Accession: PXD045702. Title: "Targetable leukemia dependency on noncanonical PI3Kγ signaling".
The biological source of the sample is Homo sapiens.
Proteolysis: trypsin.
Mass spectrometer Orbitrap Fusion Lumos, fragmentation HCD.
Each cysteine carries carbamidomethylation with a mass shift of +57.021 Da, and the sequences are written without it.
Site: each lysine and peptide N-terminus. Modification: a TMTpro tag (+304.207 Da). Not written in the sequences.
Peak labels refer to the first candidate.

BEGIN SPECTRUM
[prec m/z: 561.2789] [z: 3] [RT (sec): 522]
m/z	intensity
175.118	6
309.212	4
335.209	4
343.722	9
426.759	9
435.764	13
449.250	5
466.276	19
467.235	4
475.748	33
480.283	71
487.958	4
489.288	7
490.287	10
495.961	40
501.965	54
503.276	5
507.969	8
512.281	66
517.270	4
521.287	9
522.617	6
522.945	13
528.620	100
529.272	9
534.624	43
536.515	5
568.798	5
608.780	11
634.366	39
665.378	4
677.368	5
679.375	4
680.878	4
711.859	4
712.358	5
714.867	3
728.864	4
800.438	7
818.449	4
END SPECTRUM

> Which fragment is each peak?
175.118: y1
309.212: b2²⁺
343.722: b3-H3PO4²⁺
449.250: y4-NH3
466.276: y4
475.748: b5-H3PO4²⁺
528.620: p-H3PO4³⁺
608.780: b7²⁺
634.366: y6
800.438: y8-H3PO4

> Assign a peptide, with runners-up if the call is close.
1) RRS[Phospho]PS[Phospho]PAPPPR [99%]

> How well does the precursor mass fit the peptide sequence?
Computed m/z 561.2802, giving -2.3 ppm error.